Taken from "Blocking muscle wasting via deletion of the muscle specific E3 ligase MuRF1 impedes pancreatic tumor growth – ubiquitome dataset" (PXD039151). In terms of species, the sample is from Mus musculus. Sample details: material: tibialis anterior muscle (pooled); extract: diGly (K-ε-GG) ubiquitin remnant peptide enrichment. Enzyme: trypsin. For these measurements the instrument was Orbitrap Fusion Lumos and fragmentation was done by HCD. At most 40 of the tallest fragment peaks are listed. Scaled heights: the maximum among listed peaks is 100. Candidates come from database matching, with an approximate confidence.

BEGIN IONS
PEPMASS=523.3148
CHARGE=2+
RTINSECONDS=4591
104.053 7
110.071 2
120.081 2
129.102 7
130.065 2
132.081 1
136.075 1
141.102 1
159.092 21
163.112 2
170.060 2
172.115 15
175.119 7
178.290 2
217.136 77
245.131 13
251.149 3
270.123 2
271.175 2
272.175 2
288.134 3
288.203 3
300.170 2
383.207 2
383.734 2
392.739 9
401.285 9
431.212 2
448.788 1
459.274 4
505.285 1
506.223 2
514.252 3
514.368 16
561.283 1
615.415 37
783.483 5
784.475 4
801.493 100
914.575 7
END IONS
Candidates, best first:
#1 MIWTIILR	0.99
Modifications: none
Theoretical neutral mass: 1044.6154 Da
Matched intensity: 86%
Backbone bonds with an ion: 7 of 7
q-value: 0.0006
Cleavage: one end was not made by the enzyme
Fragment ions: y(6) at 801.49; a(2) at 217.14; y(5) at 615.42; imm(W) at 159.09; y(4) at 514.37; b(2) at 245.13; y(6)-NH3^2 at 392.74; y(3) at 401.29; y(7) at 914.58; imm(M) at 104.05; y(1) at 175.12; y(6)-H2O at 783.48; y(6)-NH3 at 784.48; internal WT at 288.13; y(2) at 288.20; b(4)-H2O at 514.25; internal IW at 300.17; b(3) at 431.21; internal IW-CO at 272.18; y(2)-NH3 at 271.18; internal WT-H2O at 270.12; y(7)-H2O^2 at 448.79